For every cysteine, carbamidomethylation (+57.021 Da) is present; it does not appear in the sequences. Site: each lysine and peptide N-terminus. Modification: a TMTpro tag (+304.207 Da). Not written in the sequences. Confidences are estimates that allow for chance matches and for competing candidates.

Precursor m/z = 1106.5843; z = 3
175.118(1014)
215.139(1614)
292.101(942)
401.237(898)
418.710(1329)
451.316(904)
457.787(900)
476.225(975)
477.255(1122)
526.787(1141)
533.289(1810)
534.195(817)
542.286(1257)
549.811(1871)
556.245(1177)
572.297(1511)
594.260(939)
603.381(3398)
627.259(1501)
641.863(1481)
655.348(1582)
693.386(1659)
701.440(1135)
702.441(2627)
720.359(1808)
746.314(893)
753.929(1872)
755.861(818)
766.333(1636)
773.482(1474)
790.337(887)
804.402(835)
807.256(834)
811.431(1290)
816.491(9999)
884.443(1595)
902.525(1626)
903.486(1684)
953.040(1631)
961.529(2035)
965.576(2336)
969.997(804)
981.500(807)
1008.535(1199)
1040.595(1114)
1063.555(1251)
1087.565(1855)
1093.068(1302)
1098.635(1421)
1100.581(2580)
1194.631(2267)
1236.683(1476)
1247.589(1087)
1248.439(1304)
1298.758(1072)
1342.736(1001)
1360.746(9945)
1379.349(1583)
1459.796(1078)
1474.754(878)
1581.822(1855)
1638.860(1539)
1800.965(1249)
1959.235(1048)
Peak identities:
m/z 175.118: y1
m/z 773.482: y7
m/z 902.525: y8
m/z 1360.746: y12
m/z 1459.796: y13
m/z 603.381: b3
m/z 702.441: b4
m/z 816.491: b5
m/z 1098.635: b8
m/z 1342.736: y12-18
m/z 1100.581: prec-18^3
Sequence: NLAVNPQGGNTGMVGGSVPVFDEIILSTAR (90%)
PTMs: only the fixed ones; Formula: C138[13C]7H238N38[15N]2O46S; Calculated monoisotopic mass: 3316.7410 Da; Error: -3.0 ppm; Matched intensity: 34%; Backbone bonds with an ion: 9 of 29; Protein match: D-2-hydroxyglutarate dehydrogenase, mitochondrial (D2HGDH, Q8N465); Precursor neutral mass: 3316.731 Da

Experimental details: Derived from Homo sapiens. Digestion enzyme: trypsin. Measured on Orbitrap Astral (HCD).